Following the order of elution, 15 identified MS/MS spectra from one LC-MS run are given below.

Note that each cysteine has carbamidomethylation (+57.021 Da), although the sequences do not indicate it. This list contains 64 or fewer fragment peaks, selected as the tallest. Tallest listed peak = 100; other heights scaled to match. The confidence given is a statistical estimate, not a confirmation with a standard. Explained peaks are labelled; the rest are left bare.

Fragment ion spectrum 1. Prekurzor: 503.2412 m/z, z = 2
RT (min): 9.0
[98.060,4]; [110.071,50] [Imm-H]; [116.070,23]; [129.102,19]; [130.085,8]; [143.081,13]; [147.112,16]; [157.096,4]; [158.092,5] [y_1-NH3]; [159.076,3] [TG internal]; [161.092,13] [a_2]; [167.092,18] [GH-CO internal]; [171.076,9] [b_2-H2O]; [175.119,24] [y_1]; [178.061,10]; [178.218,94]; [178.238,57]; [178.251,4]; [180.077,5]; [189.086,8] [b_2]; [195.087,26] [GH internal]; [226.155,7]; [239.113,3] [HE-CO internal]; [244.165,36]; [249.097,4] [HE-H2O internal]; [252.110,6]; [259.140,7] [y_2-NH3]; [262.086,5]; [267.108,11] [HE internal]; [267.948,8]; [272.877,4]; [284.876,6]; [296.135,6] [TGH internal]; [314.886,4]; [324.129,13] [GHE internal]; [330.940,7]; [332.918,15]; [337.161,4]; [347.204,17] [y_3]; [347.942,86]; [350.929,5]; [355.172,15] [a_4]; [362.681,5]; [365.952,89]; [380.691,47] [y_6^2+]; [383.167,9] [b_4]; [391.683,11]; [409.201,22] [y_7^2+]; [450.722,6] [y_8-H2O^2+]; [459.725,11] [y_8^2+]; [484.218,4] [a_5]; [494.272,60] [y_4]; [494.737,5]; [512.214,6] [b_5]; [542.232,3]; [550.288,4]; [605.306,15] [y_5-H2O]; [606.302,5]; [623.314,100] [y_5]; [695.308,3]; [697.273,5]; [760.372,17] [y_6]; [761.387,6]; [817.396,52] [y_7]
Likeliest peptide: STGHEFATR
Conf.: very strong
Could also be: none
Modified residues: none | Measured neutral mass: 1004.468 Da

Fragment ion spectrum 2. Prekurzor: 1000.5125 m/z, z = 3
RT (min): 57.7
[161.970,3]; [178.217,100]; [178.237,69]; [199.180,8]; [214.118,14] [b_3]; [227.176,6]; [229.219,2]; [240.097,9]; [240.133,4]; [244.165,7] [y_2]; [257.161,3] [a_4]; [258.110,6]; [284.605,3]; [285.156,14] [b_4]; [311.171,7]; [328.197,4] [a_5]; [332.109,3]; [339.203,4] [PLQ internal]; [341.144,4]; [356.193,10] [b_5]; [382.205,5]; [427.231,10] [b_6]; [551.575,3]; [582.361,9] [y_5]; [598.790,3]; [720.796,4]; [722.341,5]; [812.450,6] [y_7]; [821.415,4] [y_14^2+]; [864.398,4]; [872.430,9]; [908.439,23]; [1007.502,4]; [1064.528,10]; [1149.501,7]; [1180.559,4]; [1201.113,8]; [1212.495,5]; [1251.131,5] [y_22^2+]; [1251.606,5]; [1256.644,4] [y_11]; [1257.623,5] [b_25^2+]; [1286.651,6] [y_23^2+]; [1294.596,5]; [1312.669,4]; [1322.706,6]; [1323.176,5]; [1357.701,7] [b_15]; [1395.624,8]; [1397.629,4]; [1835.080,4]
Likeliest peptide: AAAAAAATSSVEVKEEKQEESVTEPLQPK as its M+1 isotope
Conf.: strong
Could also be: none
Modified residues: none | Measured neutral mass: 2998.516 Da (M+1 peak)

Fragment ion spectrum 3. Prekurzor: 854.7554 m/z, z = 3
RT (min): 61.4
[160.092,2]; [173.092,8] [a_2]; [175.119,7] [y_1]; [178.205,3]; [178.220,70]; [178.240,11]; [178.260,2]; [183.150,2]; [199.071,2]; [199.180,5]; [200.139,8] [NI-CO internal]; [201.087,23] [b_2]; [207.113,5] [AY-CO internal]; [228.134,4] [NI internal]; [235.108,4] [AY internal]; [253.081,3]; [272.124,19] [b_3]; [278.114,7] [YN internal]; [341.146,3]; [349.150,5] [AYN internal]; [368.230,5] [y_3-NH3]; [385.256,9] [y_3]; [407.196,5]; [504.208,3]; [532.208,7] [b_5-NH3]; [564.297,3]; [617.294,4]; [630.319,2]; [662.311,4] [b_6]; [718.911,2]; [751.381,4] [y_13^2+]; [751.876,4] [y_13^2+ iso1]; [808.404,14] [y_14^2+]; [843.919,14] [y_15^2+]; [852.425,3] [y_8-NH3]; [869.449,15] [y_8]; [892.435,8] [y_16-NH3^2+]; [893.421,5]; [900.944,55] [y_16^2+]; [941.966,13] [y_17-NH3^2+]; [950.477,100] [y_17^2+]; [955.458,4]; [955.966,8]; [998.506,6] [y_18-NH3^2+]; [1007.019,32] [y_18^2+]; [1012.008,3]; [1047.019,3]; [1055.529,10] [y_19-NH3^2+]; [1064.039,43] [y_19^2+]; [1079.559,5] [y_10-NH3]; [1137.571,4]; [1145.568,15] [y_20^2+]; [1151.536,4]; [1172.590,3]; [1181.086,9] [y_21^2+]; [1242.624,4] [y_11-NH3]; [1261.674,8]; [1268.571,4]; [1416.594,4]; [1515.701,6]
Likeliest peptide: AEAYNIVNANNQYARPSNGEPLR as its M+1 isotope
Conf.: very strong
Could also be: none
Modified residues: none | Measured neutral mass: 2561.244 Da (M+1 peak)

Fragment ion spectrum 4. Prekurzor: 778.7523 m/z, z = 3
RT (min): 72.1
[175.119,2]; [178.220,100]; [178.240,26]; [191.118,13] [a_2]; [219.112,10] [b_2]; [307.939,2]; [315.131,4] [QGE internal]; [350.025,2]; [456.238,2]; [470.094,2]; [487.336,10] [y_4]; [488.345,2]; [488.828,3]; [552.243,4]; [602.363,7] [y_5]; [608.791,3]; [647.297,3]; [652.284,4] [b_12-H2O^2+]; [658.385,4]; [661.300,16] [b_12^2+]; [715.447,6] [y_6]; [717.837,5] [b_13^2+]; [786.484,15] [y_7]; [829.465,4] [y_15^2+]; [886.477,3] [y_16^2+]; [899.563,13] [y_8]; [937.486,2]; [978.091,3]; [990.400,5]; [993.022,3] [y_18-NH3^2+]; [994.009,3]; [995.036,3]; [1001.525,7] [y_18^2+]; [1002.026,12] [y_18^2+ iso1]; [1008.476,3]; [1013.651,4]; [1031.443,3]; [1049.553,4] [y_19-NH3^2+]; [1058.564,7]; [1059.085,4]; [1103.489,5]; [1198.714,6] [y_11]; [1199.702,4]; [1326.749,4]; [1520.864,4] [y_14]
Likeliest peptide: AFITENHGHQGEILAIDALRK as its M+1 isotope
Conf.: very strong
Could also be: none
Modified residues: none | Measured neutral mass: 2333.235 Da (M+1 peak)

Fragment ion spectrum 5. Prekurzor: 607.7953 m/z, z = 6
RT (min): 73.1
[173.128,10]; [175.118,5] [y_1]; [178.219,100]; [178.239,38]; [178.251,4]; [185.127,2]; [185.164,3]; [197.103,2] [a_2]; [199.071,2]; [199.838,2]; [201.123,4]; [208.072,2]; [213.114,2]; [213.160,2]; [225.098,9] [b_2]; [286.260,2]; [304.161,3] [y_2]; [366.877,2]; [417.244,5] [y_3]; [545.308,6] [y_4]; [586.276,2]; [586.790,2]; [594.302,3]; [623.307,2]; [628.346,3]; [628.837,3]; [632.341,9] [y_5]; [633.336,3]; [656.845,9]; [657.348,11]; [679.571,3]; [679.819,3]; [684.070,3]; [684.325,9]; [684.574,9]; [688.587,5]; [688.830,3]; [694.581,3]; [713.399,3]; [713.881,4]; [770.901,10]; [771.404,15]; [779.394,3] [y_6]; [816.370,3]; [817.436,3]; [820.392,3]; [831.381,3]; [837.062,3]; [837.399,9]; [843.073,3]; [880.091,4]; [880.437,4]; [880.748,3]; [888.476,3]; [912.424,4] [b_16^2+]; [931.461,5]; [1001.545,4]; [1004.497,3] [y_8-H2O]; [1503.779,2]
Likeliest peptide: SHSSAGFRPLDFHQQQQRPHFEDQFSQLER as its M+2 isotope
Conf.: strong
Could also be: none
Modified residues: none | Measured neutral mass: 3640.728 Da (M+2 peak)

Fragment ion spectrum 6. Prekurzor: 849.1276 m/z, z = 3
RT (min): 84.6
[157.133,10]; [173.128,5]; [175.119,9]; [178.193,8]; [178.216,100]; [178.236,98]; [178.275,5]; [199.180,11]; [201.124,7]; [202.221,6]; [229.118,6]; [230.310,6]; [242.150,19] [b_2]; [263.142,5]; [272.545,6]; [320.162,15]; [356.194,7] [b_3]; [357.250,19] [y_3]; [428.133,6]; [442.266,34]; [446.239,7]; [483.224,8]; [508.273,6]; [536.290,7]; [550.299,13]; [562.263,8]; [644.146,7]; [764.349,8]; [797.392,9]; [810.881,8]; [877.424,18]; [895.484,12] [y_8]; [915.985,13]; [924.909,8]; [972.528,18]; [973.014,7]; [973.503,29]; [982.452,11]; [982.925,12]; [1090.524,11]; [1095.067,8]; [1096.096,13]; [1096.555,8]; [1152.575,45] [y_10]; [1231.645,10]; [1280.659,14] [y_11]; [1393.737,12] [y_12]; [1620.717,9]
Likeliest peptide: LQNFVLGEHILKPCPENPTPIK as its M+1 isotope
Conf.: strong
Could also be: none
Modified residues: only the fixed ones | Measured neutral mass: 2544.361 Da (M+1 peak)

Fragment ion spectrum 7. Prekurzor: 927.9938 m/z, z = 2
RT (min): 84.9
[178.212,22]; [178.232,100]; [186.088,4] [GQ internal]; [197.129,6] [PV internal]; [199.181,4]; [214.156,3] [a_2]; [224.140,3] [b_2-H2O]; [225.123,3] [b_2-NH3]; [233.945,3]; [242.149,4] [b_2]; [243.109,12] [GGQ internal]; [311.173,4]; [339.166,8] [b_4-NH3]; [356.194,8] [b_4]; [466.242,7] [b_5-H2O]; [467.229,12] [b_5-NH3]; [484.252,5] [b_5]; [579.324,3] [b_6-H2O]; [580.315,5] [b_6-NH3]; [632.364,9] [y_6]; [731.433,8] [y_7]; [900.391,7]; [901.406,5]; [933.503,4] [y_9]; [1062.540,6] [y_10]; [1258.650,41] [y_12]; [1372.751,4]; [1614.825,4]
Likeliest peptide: QLGGQIPVESDVSGEIVK
Conf.: strong
Could also be: none
Modified residues: none | Measured neutral mass: 1853.973 Da

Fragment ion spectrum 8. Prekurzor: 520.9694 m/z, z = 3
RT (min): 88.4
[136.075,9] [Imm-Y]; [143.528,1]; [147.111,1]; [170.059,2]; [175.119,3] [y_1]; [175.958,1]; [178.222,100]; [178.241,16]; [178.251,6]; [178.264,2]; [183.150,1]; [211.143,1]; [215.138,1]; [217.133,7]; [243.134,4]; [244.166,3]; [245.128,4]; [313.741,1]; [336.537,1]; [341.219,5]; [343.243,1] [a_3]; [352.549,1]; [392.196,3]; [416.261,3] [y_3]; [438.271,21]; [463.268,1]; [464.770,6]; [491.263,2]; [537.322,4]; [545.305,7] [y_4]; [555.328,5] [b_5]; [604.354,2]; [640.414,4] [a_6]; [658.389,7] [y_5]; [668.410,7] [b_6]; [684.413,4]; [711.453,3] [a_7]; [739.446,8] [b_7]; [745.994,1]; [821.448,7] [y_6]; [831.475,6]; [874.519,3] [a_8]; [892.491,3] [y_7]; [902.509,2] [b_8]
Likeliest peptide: RITPSLAYLEQIR as its M+1 isotope
Conf.: very strong
Could also be: none
Modified residues: none | Measured neutral mass: 1559.886 Da (M+1 peak)

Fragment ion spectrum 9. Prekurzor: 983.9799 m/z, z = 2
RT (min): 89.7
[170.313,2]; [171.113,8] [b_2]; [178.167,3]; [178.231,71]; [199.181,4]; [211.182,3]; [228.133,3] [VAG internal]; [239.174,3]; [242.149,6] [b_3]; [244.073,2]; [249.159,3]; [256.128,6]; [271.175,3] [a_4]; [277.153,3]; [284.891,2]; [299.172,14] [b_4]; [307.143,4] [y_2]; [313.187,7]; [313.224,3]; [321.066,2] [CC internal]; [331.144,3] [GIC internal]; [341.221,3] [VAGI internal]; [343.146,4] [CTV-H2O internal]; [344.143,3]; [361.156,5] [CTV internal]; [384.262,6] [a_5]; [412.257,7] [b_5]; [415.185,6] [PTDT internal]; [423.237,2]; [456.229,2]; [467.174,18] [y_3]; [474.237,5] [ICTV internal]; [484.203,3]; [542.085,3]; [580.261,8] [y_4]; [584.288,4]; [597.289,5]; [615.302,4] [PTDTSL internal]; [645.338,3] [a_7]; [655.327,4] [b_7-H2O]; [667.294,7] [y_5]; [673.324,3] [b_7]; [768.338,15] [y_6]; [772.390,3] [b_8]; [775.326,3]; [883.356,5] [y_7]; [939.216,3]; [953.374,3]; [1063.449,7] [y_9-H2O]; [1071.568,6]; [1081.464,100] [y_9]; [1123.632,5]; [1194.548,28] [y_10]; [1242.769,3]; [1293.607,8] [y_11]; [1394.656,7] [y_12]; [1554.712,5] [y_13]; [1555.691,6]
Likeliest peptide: AVAGICTVIPTDTSLCCK as its M+1 isotope
Conf.: very strong
Could also be: none
Modified residues: only the fixed ones | Measured neutral mass: 1965.945 Da (M+1 peak)

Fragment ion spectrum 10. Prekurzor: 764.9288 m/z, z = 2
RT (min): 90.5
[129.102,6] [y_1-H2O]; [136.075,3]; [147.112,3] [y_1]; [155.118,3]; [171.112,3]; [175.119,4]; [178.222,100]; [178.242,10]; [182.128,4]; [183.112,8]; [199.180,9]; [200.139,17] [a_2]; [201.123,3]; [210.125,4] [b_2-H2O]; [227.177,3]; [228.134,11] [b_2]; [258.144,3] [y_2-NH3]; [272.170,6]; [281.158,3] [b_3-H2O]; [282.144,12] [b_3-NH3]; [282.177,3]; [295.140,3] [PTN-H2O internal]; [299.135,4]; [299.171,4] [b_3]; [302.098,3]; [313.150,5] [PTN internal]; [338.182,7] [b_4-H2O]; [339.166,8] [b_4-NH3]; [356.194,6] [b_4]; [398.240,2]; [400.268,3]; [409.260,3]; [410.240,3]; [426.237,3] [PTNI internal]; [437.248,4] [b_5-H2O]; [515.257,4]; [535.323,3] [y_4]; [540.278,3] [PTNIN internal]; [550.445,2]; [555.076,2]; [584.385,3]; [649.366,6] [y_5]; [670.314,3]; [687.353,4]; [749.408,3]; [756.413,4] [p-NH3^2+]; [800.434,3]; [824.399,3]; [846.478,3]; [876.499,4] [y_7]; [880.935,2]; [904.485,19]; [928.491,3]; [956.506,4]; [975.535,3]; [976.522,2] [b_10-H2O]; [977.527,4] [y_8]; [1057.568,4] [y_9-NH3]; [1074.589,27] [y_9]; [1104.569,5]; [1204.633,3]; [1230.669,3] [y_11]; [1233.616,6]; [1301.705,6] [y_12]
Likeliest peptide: QVAGVPTNINFLQK
Conf.: very strong
Could also be: none
Modified residues: none | Measured neutral mass: 1527.843 Da

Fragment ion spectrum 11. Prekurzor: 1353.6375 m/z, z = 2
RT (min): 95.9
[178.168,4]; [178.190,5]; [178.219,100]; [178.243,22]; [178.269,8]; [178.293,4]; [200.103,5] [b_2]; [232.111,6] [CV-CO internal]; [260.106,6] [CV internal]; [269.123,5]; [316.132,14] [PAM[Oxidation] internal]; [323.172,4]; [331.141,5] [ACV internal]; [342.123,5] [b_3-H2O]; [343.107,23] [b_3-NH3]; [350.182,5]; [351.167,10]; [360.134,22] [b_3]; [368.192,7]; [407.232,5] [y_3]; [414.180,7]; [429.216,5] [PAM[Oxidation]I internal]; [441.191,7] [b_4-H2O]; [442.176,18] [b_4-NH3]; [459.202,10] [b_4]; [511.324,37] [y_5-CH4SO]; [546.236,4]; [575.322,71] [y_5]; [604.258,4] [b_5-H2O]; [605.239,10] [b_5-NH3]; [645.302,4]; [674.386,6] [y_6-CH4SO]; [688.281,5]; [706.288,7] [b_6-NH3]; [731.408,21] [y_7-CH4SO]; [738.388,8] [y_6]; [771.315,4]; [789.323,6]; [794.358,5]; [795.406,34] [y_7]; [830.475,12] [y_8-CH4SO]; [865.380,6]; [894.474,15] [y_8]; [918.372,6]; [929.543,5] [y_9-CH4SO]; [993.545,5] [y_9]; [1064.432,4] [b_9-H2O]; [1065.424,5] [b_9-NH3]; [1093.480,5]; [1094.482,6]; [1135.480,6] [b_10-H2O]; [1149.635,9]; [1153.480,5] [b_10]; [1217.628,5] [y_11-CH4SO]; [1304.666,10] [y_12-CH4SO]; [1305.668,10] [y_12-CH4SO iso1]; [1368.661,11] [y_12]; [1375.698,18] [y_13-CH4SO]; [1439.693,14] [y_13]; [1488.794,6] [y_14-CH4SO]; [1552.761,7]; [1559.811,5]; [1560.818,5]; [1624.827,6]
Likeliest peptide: QACVYTTEEAIASCQVVGYPAM[Oxidation]IK as its M+1 isotope
Conf.: very strong
Could also be: none
Modified residues: oxidation on M22 | Measured neutral mass: 2705.260 Da (M+1 peak)

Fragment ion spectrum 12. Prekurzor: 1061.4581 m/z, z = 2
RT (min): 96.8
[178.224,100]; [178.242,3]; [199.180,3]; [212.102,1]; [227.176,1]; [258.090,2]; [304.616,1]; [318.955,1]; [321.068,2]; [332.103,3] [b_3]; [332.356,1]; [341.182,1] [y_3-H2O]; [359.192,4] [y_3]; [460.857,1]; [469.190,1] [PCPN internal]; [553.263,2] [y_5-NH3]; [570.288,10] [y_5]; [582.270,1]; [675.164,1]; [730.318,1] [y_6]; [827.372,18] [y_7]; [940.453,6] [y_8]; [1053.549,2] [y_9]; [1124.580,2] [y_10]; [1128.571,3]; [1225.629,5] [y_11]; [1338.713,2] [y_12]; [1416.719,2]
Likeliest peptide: NGCCCMITAIIPCPNPDK as its M+1 isotope
Conf.: very strong
Could also be: none
Modified residues: only the fixed ones | Measured neutral mass: 2120.902 Da (M+1 peak)

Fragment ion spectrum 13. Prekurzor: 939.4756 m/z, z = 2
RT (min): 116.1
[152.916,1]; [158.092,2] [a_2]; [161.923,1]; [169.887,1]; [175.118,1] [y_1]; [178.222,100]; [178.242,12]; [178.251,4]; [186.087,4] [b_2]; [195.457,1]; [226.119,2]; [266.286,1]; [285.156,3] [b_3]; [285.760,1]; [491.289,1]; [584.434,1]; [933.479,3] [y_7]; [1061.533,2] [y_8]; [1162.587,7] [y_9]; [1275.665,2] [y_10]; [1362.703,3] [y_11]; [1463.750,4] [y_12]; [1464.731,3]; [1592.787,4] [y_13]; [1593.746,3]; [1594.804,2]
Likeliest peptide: NAVETSITQWEQTITR as its M+1 isotope
Conf.: very strong
Could also be: none
Modified residues: none | Measured neutral mass: 1876.937 Da (M+1 peak)

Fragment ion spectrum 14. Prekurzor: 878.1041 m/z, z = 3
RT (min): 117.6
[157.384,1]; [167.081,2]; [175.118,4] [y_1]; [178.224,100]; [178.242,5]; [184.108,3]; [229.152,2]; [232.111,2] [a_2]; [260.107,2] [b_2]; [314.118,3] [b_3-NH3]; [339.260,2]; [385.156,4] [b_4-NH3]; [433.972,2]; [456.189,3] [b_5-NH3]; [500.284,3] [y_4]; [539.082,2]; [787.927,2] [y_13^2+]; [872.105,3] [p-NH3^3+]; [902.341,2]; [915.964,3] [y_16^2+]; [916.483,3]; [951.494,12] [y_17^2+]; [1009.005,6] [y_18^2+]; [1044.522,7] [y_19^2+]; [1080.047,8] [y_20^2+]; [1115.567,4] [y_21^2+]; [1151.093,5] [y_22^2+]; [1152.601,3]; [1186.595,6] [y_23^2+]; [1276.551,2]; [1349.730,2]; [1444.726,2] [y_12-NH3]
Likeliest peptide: QMAAAAADAGQAISSFENQLRPIDR as its M+1 isotope
Conf.: strong
Could also be: none
Modified residues: none | Measured neutral mass: 2631.290 Da (M+1 peak)

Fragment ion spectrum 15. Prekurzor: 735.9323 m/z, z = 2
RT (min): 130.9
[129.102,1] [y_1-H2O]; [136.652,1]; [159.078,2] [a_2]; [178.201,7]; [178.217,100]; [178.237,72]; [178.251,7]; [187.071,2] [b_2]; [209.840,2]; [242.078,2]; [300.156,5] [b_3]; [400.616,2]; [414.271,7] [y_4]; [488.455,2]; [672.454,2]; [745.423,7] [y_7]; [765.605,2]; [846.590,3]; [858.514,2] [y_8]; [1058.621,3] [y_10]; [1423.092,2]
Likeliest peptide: DALITVLPSFPGIK
Conf.: strong
Could also be: none
Modified residues: none | Measured neutral mass: 1469.850 Da

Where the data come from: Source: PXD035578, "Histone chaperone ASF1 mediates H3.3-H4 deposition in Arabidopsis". The origin of the sample is Arabidopsis thaliana. The study asks whether the Arabidopsis histone chaperone ASF1 works with the HIRA (H3.3) or CAF-1 (H3.1) deposition pathway. Immunoprecipitation-mass spectrometry of tagged ASF1A and ASF1B from inflorescences identified interacting proteins, alongside genetic, chromatin and transcriptomic analyses of asf1 mutants. Co-immunoprecipitation of epitope-tagged ASF1 from young inflorescences; urea digestion with Lys-C and trypsin; C18 desalting; 140 min nano-LC gradient on an in-house ReproSil C18 column; Orbitrap Fusion/Lumos MS/MS. Recorded for this sample: strain: Col-0; method: IP-MS, 140 min gradient, Orbitrap. Proteolysis: trypsin. Peptide fragmentation: HCD.